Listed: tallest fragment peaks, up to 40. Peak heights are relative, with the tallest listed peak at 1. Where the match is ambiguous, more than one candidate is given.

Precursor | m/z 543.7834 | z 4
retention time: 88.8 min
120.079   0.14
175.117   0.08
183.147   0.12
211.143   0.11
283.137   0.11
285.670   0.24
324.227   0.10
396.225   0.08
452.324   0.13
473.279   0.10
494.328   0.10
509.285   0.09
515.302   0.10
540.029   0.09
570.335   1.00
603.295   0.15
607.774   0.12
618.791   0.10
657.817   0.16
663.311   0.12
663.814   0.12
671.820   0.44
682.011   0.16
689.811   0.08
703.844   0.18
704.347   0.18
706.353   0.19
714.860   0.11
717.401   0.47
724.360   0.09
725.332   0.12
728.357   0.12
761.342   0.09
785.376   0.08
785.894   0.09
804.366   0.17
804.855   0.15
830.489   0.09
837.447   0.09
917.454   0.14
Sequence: KPILISAAEEDHIFPANLR with a calcium ion in place of two protons (+37.947 Da); the site is not settled
Posterior probability: 90%
Precursor neutral mass: 2171.104 Da
Peak identities:
- y1, 175.12
- y4, 473.28
- y5, 570.34
- y5^2, 285.67
- y6, 717.40
- y7, 830.49
- y11^2, 689.81
- y12^2, 725.33
- y14^2, 804.37
- y16^2, 917.45
- y18^3, 682.01
- b4, 452.32
- b11^2, 603.30
- b12^2, 671.82
- b13^2, 728.36
- b12-NH3^2, 663.31
- int. PI-CO, 183.15
- int. PI, 211.14
- int. PIL, 324.23
- int. PANL, 396.23
- immonium F, 120.08
- b12-NH3^2 isotope, 663.81

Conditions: Recorded for this sample: organism: Saccharomyces cerevisiae. The peptides result from digestion with trypsin. Fragmented using HCD.